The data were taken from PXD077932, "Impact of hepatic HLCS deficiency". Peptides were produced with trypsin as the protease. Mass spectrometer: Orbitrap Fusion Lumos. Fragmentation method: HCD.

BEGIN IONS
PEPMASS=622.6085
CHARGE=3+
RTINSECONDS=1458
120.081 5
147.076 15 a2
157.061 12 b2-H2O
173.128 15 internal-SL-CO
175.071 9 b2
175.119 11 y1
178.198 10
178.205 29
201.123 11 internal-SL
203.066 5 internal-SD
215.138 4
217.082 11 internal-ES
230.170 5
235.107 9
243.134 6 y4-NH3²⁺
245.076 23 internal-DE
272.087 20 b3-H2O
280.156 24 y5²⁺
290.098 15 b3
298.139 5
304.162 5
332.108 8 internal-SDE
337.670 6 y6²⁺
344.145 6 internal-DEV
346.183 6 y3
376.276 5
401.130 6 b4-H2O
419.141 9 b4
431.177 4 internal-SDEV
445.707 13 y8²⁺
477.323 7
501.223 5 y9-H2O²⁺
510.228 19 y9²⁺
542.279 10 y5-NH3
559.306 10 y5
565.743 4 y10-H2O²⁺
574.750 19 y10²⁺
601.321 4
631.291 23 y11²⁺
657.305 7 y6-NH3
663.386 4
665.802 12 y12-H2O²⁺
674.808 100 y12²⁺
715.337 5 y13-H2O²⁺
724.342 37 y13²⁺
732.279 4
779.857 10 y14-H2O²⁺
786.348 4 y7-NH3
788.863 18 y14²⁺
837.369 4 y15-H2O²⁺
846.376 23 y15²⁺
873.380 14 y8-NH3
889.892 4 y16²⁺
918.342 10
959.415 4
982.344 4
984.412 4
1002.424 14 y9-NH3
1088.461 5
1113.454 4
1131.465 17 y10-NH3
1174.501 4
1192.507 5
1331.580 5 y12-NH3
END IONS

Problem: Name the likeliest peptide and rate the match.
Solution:
- SSDEVSLEESEDGRGNR (0.99)

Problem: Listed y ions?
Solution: y1, y3, y5, y6, y8, y9, y10, y11, y12, y13, y14, y15 and y16.

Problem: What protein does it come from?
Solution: FERM, ARHGEF and pleckstrin domain-containing protein 2 (Farp2, Q91VS8), residues 879 to 895.